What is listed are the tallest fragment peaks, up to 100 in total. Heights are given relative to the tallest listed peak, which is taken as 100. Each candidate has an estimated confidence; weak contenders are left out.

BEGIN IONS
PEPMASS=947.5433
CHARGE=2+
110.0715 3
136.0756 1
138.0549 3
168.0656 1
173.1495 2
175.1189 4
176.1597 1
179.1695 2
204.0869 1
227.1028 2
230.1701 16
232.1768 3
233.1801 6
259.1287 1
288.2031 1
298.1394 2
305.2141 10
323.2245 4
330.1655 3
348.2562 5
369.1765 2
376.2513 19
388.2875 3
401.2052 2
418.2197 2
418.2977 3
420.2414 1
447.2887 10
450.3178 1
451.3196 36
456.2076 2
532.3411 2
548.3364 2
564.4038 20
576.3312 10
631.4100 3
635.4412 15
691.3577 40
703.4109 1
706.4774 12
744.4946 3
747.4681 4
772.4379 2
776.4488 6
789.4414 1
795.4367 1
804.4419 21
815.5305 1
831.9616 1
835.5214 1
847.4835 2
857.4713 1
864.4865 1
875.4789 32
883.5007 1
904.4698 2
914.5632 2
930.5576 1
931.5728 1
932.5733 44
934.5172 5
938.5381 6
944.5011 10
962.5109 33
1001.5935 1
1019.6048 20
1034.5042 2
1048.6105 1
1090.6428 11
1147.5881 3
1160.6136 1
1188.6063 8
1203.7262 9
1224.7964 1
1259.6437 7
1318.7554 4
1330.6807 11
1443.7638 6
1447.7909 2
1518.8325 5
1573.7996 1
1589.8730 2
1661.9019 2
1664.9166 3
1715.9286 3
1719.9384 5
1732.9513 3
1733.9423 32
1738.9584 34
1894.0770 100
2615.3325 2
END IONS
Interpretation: [TMTpro]-AAEDLASPEAALK[TMTpro] [high, 99%]
Precursor mass error: +0.8 ppm; Bonds covered: 12 of 12; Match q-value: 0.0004; Species: Python bivittatus; Observed mass: 1893.072 Da; Order not fixed by the main ion series: none
Interpreted peaks:
- 451.3196: y1
- 564.4038: y2
- 635.4412: y3
- 706.4774: y4
- 835.5214: y5
- 932.5733: y6
- 1019.6048: y7
- 1090.6428: y8
- 1203.7262: y9
- 1318.7554: y10
- 1447.7909: y11
- 1518.8325: y12
- 376.2513: b1
- 447.2887: b2
- 576.3312: b3
- 691.3577: b4
- 804.4419: b5
- 875.4789: b6
- 962.5109: b7
- 1188.6063: b9
- 1259.6437: b10
- 1330.6807: b11
- 1443.7638: b12
- 914.5632: y6-H2O
- 1001.5935: y7-H2O
- 857.4713: b6-H2O
- 944.5011: b7-H2O
- 348.2562: a1
- 548.3364: a3
- 776.4488: a5
- 847.4835: a6
- 934.5172: a7
- 1160.6136: a9
- 938.5381: prec-H2O(2+)
- 1894.0770: prec
- 227.1028: internal PE
- 298.1394: internal PEA
- 369.1765: internal PEAA
- 305.2141: intact tag

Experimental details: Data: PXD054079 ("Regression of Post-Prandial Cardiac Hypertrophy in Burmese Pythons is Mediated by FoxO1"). Material from Python bivittatus was analysed. Sample details: material: heart ventricle tissue; mixed: pooled feeding timepoints (TMT multiplex). Digest: trypsin. The experiment used Q Exactive HF-X as its mass spectrometer. Fragment peaks have been charge-reduced to 1+ wherever their charge could be determined.